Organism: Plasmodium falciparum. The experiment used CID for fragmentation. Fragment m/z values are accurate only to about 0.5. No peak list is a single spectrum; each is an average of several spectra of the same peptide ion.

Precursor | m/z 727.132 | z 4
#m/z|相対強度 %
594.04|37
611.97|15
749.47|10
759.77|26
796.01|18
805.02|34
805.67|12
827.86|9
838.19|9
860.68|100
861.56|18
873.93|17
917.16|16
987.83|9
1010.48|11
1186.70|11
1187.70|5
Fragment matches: 594.04 -> b11^2+, 611.97 -> y17^3+, 749.47 -> y7, 759.77 -> y21^3+, 860.68 -> y16^2+, 873.93 -> y24^3+, 917.16 -> y17^2+, 1010.48 -> b19^2+, 1186.70 -> b11, 1187.70 -> b11 isotope
Peptide matches:
* TNATIKPAIYLLDSGGQYLHGTTDVTR (90%)
Modified residues: none; Molecular formula: C128H205N35O42; Calculated mass: 2904.4981 Da; Share of listed intensity explained: 69%; From protein: Aminopeptidase P (APP, A0A144A2H0)